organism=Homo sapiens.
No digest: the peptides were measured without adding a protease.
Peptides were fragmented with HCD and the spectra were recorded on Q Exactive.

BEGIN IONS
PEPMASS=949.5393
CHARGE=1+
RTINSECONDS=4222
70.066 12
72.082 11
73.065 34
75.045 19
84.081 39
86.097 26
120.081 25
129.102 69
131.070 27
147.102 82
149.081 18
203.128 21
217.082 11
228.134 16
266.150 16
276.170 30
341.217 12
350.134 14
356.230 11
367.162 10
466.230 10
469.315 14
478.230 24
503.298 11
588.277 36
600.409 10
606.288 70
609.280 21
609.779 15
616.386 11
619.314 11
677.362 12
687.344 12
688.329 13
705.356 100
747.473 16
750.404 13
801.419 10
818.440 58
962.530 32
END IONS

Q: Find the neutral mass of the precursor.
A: Taking the proton mass 1.00728 off the m/z and then multiplying by 1 gives 948.532 Da.

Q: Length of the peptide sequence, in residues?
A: Peptide length = 8 residues.

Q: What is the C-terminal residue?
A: Leucine or isoleucine, L/I.

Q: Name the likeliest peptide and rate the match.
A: SDFKQVLL
Confidence: 0.99

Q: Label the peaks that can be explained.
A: 705.36 is b6+ | 606.29 is b5+ | 818.44 is b7+ | 84.08 is K-NH3 immonium | 588.28 is b5-H2O+ | 276.17 is internal FK | 86.10 is L/I immonium | 120.08 is F immonium | 478.23 is b4+ | 228.13 is internal QV | 747.47 is y6+ | 350.13 is b3+ | 469.32 is internal KQVL | 688.33 is b6-NH3+ | 677.36 is a6+ | 341.22 is internal QVL | 687.34 is b6-H2O+ | 72.08 is V immonium | 503.30 is internal FKQV | 356.23 is internal KQV | 600.41 is y5+ | 801.42 is b7-NH3+

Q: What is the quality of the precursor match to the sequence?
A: Since the calculated m/z is 949.5353, the error works out to +4.2 ppm.